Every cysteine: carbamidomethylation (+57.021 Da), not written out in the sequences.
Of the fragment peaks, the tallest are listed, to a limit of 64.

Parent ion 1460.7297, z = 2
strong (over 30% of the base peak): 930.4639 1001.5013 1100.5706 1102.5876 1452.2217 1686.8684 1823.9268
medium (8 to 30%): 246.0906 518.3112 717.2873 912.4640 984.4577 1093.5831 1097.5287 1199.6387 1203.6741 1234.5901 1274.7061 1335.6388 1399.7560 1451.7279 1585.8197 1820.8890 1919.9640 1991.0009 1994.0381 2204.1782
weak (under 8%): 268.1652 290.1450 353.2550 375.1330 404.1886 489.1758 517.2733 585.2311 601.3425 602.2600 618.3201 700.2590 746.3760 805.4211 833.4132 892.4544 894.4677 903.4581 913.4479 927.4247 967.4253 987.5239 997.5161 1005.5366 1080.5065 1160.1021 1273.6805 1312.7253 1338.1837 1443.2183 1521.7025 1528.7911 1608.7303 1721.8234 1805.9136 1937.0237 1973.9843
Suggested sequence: NMENLDPLGIHTGESIVVAPSQTLNDR (confidence 99%)
Modified residues: none; Molecular formula: C123H202N36O44S; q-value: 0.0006; Protein: Multifunctional protein CAD (CAD, P27708); Residues: 617-643; Species: Homo sapiens
Marked peaks: b2 246.0906, int PLG 268.1652, y2 290.1450, b3 375.1330, y3 404.1886, b4 489.1758, y4 517.2733, int PLGIH 518.3112, b5-NH3 585.2311, b5 602.2600, y5 618.3201, b6-NH3 700.2590, b6 717.2873, y6 746.3760, y7 833.4132, y17-H2O 2+ 903.4581, y17 2+ 912.4640, y8-NH3 913.4479, b8 927.4247, y8 930.4639, b9-NH3 967.4253, y19 2+ 997.5161, y9 1001.5013, b10-NH3 1080.5065, y21-H2O 2+ 1093.5831, b10 1097.5287, y10 1100.5706, y21 2+ 1102.5876, y22 2+ 1160.1021, y11 1199.6387, b11 1234.5901, y12 1312.7253, b12 1335.6388, y25 2+ 1338.1837, y13 1399.7560, precursor-H2O 2+ 1451.7279, precursor-NH3 2+ 1452.2217, b14 1521.7025, y14 1528.7911, y15 1585.8197, b15 1608.7303, y16 1686.8684, b16 1721.8234, y17-H2O 1805.9136, b17 1820.8890, y17 1823.9268, b18 1919.9640, y18 1937.0237, b19-NH3 1973.9843, b19 1991.0009, y19 1994.0381, y21 2204.1782

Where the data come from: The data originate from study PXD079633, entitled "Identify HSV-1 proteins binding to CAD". The sample was obtained from Homo sapiens. Sample details: strain: HEK293T; material: cell lysate; genotype: overexpression of Flag-tagged CAD; treatment: HSV-1 infection. Cleaved with trypsin. The measurements used Q Exactive as the mass spectrometer and HCD for fragmentation.